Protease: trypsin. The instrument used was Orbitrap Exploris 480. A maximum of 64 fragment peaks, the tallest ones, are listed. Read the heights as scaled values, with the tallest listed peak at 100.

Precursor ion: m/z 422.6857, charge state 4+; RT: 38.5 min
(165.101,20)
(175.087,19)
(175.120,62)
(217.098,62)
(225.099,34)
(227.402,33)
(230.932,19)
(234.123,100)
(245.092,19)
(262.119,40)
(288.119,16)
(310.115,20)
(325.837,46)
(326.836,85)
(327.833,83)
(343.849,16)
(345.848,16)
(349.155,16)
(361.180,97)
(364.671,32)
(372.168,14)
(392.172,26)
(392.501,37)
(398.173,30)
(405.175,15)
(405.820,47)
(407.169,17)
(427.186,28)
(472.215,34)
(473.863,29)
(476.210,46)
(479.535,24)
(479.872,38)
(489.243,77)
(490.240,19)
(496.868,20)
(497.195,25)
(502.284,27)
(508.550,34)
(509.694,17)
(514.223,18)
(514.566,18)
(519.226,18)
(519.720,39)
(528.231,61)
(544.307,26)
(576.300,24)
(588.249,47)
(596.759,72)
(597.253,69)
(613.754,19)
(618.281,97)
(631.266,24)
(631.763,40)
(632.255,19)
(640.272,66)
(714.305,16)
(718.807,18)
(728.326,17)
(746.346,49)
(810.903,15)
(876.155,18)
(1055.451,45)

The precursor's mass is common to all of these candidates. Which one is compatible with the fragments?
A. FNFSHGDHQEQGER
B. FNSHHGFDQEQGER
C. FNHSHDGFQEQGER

A fits best. A count of matched b and y ions gives 14 for A, 9 for B and 8 for C.

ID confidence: 0.99
Fragment ions:
y1 +R 175.120
y3 +GE 361.180
y4 +Q 489.243
y5 +E 618.281
y6 +Q 746.346
y9 +GDH 1055.451
y9²⁺ 528.231
y10²⁺ +H 596.759
y10³⁺ 398.173
y11²⁺ +S 640.272
y11³⁺ 427.186
y12³⁺ +F 476.210
y13³⁺ +N 514.223
b2 +FN 262.119
y4-NH3 472.215
y6-H2O 728.326
y6-H2O²⁺ 364.671
y9-H2O²⁺ 519.226
y9-NH3²⁺ 519.720
y10-NH3²⁺ 588.249
y11-H2O²⁺ 631.266
y11-NH3²⁺ 631.763
b2-NH3 245.092
a2 234.123
internal SH 225.099
internal HGD 310.115
internal FSH 372.168